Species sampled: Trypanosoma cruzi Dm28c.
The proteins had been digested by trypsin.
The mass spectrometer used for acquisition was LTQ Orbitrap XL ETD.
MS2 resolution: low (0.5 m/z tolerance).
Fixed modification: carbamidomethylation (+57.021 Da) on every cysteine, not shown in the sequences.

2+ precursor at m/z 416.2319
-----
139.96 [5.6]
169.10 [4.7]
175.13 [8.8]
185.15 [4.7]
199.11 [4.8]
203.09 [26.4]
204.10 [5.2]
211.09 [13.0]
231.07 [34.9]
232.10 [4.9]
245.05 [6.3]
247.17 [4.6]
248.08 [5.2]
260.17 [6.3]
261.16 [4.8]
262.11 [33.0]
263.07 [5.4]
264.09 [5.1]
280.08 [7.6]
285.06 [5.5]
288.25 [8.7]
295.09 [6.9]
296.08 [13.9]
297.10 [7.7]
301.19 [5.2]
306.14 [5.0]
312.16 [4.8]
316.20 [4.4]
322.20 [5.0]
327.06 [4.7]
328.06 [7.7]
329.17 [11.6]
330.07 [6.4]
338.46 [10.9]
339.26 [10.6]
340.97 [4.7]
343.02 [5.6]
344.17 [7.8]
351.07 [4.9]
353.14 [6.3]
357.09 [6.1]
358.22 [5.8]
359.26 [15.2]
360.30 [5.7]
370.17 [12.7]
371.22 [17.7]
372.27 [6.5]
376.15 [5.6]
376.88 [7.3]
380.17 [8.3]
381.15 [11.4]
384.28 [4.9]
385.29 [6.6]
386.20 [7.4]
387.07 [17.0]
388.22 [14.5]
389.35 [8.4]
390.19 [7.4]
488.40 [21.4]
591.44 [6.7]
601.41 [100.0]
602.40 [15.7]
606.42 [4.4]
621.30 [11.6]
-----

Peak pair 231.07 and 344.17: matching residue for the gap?
The gap equals 113.10 and corresponds to leucine or isoleucine (L/I), which has a residue mass of 113.08.

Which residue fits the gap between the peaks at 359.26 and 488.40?
The two peaks differ by 129.14; this matches glutamate (E), residue mass 129.04.

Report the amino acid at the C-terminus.
Arginine, R.

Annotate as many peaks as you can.
175.13 y(1)
203.09 a(2)
231.07 b(2)
288.25 y(2)
316.20 a(3)
344.17 b(3)
359.26 y(3)
488.40 y(4)
601.41 y(5)
602.40 y(5) iso1

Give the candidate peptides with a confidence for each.
TELEALR
How sure: 90%
Competing matches: nothing close

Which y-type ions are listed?
y1, y2, y3, y4 and y5.

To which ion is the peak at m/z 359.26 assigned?
The ion y(3) gives the peak at m/z 359.26; it corresponds to the last 3 residues (ALR), charge 1+.

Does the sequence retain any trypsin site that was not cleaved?
No.

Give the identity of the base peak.
m/z 601.41 is identified as y(5), representing the last 5 residues (LEALR), charge 1+.